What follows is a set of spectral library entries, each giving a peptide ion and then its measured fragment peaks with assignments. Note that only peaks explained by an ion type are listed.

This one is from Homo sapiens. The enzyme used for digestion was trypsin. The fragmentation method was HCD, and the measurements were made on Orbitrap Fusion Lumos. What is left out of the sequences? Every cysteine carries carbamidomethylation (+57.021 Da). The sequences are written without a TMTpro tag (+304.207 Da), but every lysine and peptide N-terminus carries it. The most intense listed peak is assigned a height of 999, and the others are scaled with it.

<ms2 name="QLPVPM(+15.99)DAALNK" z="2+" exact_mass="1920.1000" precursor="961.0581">
<mz>305.2141 405.2781 433.2732 451.3199 518.3627 546.3574 565.3633 643.4099 678.4478 714.4839 742.4787 749.4846 820.5212 929.0589 1115.6381 1116.6405 1179.6376 1311.7590 1375.7582</mz>
<i>150 115 986 308 195 999 314 125 205 310 672 142 235 152 541 684 259 285 102</i>
<label>"tag ion" "a(1)" "b(1)" "y(1)" "a(2)" "b(2)" "y(2)" "b(3)" "y(3)" "a(4)" "b(4)" "y(4)" "y(5)" "precursor-CH4SO++" "y(8)-CH4SO" "y(8)-CH4SO isotope" "y(8)" "y(10)-CH4SO" "y(10)"</label>
</ms2>
P(correct): 98%

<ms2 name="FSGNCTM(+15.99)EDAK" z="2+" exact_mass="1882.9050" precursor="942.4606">
<mz>305.2141 424.2877 451.3203 452.2832 522.3572 539.3153 596.3382 637.3836 682.3827 710.3779 766.4258 849.4617 870.4098 910.4606 913.4646 933.4570 950.5117 971.4548 1110.5403 1183.5349 1247.5323 1281.6024 1298.5632 1362.5630 1368.6385 1369.6028 1432.6295</mz>
<i>70 85 159 174 285 70 32 78 23 89 47 41 60 999 21 41 50 65 45 51 30 55 174 77 97 68 45</i>
<label>"tag ion" "a(1)" "y(1)" "b(1)" "y(2)" "b(2)" "b(3)" "y(3)" "a(4)" "b(4)" "y(4)" "y(5)-CH4SO" "b(5)" "precursor-CH4SO++" "y(5)" "precursor-H2O++" "y(6)-CH4SO" "b(6)" "y(7)-CH4SO" "b(8)-CH4SO" "b(8)" "y(9)-CH4SO" "b(9)-CH4SO" "b(9)" "y(10)-CH4SO" "b(10)-CH4SO" "y(10)"</label>
</ms2>
P(correct): 99%

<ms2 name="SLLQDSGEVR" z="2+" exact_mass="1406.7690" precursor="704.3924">
<mz>158.0925 175.1190 257.1609 274.1035 274.1875 305.2147 392.2469 460.2519 477.3365 505.3314 530.2571 547.2836 590.4207 618.4153 645.2847 662.3106 695.3867 746.4738 773.3422 790.3688 861.5006 903.4525 948.5327 1005.5540 1016.5363 1106.6006 1134.5950</mz>
<i>37 237 84 34 527 41 155 35 29 166 24 999 23 191 26 59 99 114 26 69 393 118 46 57 105 55 282</i>
<label>"y(1)-NH3" "y(1)" "y(2)-NH3" "internal SGE" "y(2)" "tag ion" "b(1)" "y(4)" "a(2)" "b(2)" "y(5)-NH3" "y(5)" "a(3)" "b(3)" "y(6)-NH3" "y(6)" "precursor-H2O++" "b(4)" "y(7)-NH3" "y(7)" "b(5)" "y(8)" "b(6)" "b(7)" "y(9)" "a(8)" "b(8)"</label>
</ms2>
P(correct): 99%

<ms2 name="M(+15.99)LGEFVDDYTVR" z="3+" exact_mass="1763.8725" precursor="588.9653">
<mz>120.0810 136.0759 175.1190 187.0713 219.1492 247.1442 249.1234 257.1609 274.1875 277.1183 300.1555 305.2147 330.1298 334.1400 358.2087 375.2352 394.1245 452.2504 495.1721 501.3364 521.2723 537.3394 538.2984 558.3576 565.3345 622.3559 653.3253 687.4002 723.4031 750.3412 751.3983 768.3516 834.4681 849.4094 867.4202 870.4717 898.4664 1014.4877 1125.5188 1143.5294 1200.5507</mz>
<i>669 46 143 113 139 23 23 37 44 22 30 75 21 24 32 78 25 629 27 46 17 39 433 71 210 231 367 246 81 34 757 999 84 21 492 64 244 283 24 77 28</i>
<label>"imm(F)" "imm(Y)" "y(1)" "internal GE" "internal FV-CO" "internal FV" "internal EF-CO" "y(2)-NH3" "y(2)" "internal EF" "internal LGE" "tag ion" "internal VDD" "internal GEF" "y(3)-NH3" "y(3)" "internal DDY" "b(1)" "internal DDYT" "b(2)-CH4SO" "y(4)-NH3" "a(2)" "y(4)" "b(3)-CH4SO" "b(2)" "b(3)" "y(5)" "b(4)-CH4SO" "a(4)" "y(6)-H2O" "b(4)" "y(6)" "b(5)-CH4SO" "y(7)-H2O" "y(7)" "a(5)" "b(5)" "y(8)" "y(9)-H2O" "y(9)" "y(10)"</label>
</ms2>
P(correct): 99%